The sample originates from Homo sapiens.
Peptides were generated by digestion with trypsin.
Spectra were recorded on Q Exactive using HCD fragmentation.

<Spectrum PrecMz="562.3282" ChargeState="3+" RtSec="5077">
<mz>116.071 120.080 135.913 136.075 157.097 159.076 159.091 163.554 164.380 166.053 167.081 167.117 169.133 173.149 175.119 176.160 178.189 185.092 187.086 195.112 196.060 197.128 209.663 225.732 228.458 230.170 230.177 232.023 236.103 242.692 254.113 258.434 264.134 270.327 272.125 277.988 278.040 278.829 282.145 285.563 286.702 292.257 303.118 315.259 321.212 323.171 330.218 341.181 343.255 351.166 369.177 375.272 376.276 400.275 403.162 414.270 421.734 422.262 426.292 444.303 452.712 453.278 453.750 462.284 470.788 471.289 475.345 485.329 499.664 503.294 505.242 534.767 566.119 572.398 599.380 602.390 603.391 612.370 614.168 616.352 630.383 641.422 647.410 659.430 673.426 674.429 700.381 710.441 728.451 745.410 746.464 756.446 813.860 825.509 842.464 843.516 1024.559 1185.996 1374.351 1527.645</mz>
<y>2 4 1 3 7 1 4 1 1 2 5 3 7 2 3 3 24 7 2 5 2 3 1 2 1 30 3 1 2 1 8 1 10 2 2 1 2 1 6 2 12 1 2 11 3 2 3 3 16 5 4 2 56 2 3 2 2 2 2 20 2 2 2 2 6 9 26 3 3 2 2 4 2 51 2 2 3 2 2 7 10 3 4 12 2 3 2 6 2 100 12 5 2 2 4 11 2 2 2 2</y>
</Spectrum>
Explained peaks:
y1: 376.276
y2: 475.345
y3: 572.398
y3^2+: 286.702
y4: 659.430
y4^2+: 330.218
y5: 746.464
y6: 843.516
y6^2+: 422.262
y7^2+: 470.788
b1: 343.255
b2: 444.303
b3: 630.383
b4: 745.410
b5: 842.464
y4-H2O: 641.422
y4-H2O^2+: 321.212
y5-H2O: 728.451
y6-H2O: 825.509
b2-H2O: 426.292
b3-H2O: 612.370
a1: 315.259
a3: 602.390
internal PS-CO: 157.097
internal PS-H2O: 167.081
internal PP-CO: 167.117
internal PV-CO: 169.133
internal PS: 185.092
internal PP: 195.112
internal PV: 197.128
internal PSS-H2O: 254.113
internal PPS-H2O: 264.134
internal PSS: 272.125
internal PPS: 282.145
internal PPSS: 369.177
internal TWD: 403.162
Imm-W: 159.091
intact tag: 230.170
Sequences that fit:
#1 (tmt)-ITWDPPSSPVK(tmt) - 99%
Modifications: a TMT 6/10/11-plex tag on the N-terminus and a TMT 6/10/11-plex tag on K11; Explained intensity: 73%; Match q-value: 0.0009; Organism: Homo sapiens; Neutral mass: 1683.963 Da; Order taken from the database: none